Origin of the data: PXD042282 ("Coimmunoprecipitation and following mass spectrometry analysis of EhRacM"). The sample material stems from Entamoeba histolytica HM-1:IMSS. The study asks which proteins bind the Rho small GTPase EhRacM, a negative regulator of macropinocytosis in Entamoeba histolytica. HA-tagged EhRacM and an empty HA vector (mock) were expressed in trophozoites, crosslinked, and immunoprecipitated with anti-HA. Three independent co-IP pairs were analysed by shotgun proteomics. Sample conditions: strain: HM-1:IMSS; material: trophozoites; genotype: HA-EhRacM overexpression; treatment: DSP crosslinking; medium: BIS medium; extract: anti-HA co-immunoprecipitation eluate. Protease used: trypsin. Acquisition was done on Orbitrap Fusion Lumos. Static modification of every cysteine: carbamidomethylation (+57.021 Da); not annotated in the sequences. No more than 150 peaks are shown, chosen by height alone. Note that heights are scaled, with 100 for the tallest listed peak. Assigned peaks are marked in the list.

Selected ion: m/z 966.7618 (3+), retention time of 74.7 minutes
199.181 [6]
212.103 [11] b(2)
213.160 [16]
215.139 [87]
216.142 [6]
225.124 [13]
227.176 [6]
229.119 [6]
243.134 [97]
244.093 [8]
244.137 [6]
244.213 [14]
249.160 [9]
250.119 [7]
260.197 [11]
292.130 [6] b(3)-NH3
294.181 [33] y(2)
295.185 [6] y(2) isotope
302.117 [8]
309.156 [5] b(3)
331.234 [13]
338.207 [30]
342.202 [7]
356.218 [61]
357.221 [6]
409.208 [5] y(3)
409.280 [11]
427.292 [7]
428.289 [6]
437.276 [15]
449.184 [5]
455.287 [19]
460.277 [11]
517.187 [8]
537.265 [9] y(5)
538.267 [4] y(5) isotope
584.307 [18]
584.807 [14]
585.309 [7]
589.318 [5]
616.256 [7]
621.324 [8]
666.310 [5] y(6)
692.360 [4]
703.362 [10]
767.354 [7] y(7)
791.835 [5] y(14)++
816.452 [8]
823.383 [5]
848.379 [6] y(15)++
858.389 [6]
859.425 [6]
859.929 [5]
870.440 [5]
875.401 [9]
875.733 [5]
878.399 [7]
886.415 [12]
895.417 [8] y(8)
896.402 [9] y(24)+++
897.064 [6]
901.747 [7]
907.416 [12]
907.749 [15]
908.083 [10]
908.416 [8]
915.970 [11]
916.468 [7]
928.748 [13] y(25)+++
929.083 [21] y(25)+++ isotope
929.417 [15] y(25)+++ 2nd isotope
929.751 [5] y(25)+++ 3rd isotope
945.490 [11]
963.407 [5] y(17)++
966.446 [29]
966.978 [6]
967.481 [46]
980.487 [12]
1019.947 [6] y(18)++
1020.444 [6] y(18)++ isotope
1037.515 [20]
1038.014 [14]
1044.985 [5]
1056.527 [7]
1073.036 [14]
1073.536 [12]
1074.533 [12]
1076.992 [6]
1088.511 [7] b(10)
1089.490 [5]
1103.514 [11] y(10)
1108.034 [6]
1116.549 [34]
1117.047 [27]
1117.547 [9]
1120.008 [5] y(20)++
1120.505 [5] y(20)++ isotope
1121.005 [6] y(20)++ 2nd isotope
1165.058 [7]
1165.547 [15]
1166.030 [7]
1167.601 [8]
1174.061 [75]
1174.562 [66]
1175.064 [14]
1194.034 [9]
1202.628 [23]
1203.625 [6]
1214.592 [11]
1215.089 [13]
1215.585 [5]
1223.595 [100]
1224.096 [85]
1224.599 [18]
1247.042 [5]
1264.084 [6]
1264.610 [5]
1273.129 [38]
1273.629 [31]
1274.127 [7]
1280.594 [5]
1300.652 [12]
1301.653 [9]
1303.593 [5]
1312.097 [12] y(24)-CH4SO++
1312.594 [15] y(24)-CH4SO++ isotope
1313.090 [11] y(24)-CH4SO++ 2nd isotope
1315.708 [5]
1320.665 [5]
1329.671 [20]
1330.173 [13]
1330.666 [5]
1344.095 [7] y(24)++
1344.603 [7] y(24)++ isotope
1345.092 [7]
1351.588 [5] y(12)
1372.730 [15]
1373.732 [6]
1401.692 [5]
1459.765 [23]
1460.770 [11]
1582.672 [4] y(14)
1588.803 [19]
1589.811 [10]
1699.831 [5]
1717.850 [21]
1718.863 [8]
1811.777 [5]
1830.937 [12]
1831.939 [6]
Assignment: NPPGM[Oxidation]FSLLDDICATM[Oxidation]HAQTEGADFK
Confidence: strong
Modifications: oxidation on M5 and oxidation on M16; Calculated mass: 2897.2670 Da; Mass error: -1.2 ppm; Share of listed intensity explained: 14%; Bond coverage: 17 of 25; Source protein: Unconventional myosin IB (EHI_110810, C4LUC7); Protein positions: 467-492; Taxon: Entamoeba histolytica; Residues whose order the peaks leave open: G4-F6, S7-L8, C13-A14, T15-M16, H17-A18, G22-A23, F25-K26
Likely co-fragmented peptide: EILVVDSANELEESGIKEELNEEALK/3 at m/z 967.49, with 243.134: b(2); 260.197: y(2); 331.234: y(3); 356.218: b(3); 455.287: b(4); 460.277: y(4); 589.318: y(5); 703.362: y(6); 816.452: y(7); 945.490: y(8); 1074.533: y(9); 1202.628: y(10); 1315.708: y(11); 1372.730: y(12); 1459.765: y(13); 1588.803: y(14); 1717.850: y(15); 1830.937: y(16)